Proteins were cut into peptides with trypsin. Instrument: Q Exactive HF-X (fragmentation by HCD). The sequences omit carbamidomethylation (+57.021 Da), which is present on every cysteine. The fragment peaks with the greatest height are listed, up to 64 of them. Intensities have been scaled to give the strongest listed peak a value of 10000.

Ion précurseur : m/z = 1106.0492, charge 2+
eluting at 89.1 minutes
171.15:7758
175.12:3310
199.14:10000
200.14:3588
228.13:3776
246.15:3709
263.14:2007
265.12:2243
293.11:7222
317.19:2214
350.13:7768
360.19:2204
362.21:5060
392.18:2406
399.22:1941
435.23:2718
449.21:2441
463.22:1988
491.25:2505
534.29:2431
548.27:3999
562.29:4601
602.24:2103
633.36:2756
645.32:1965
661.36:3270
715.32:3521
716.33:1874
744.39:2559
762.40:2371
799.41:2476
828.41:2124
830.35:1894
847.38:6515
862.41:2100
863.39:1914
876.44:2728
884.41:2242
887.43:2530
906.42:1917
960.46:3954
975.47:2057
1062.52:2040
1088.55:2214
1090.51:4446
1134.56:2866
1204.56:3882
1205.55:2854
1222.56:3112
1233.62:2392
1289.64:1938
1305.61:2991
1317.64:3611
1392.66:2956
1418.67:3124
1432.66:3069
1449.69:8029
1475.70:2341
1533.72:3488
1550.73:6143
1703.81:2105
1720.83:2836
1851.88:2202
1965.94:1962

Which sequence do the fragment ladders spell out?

The neutral mass is 2210.084 Da for the 2+ precursor at m/z 1106.0492.

y-ion ladder, read starting at the C-terminus, from H2O plus a proton (19.018):
y2 246.15: +227.13 = a mass that would fit A + R, or L/I + N, or Q + V
y3 360.19: +114.04 = N
y(n) 847.38: +487.19 = an open gap
y(n) 960.46: +113.08 = L/I
y(n) 1222.56: +262.10 = a mass that would fit D + F, or M + M
y(n) 1392.66: +170.10 = a mass that would fit A + V, or G + L/I
y(n) 1449.69: +57.03 = G
y(n) 1550.73: +101.04 = T
y(n) 1720.83: +170.10 = a mass that would fit A + V, or G + L/I
Remaining mass between the last y ion and MH+: 490.26 = an open gap

Reading from the N-terminal end, the b series starts at a proton (1.007):
b2 199.14: +198.13 = perhaps V + V
b3 362.21: +163.07 = Y
b4 491.25: +129.04 = E
b5 548.27: +57.02 = G
b6 661.36: +113.09 = L/I
b7 762.40: +101.04 = T
b(n) 876.44: +114.04 = perhaps N, or G + G
b(n) 1851.88: +975.44 = an open gap
b(n) 1965.94: +114.06 = N
Step from the final b ion to the whole peptide (MH+ - H2O): 227.14 = a mass that would fit A + R, or L/I + N, or Q + V

The complement of y 1392.66 lies 57.00 from b 876.44: G
The complement of y 1222.56 lies 113.10 from b 876.44: L/I

Combined: <198.13>YEGLTGGL<262.10>L<487.19>N<227.13>. These steps give only the mass of each gap. I and L are not distinguished.

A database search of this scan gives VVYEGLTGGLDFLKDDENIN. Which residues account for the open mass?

198.13 = VV (calculated 198.137)
262.10 = DF (calculated 262.095)
487.19 = KDDE (calculated 487.191)
227.13 = IN (calculated 227.127)
The peptide's calculated mass is 2210.074 Da.

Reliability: 0.99
Identified fragments: 246.15: y2 | 360.19: y3 | 847.38: y7 | 960.46: y8 | 1222.56: y10 | 1392.66: y12 | 1449.69: y13 | 1550.73: y14 | 1720.83: y16 | 199.14: b2 | 362.21: b3 | 491.25: b4 | 548.27: b5 | 661.36: b6 | 762.40: b7 | 876.44: b9 | 1851.88: b17 | 1965.94: b18 | 228.13: y2-H2O | 830.35: y7-NH3 | 1090.51: y9-NH3 | 1204.56: y10-H2O | 1205.55: y10-NH3 | 1317.64: y11-H2O | 1432.66: y13-NH3 | 716.33: y13-H2O(2+) | 1533.72: y14-NH3 | 1703.81: y16-NH3 | 744.39: b7-H2O | 1233.62: b12-H2O | 171.15: a2 | 633.36: a6 | 263.14: int(VY) | 265.12: int(YE-CO) | 293.11: int(YE) | 350.13: int(YEG) | 392.18: int(VYE) | 449.21: int(VYEG)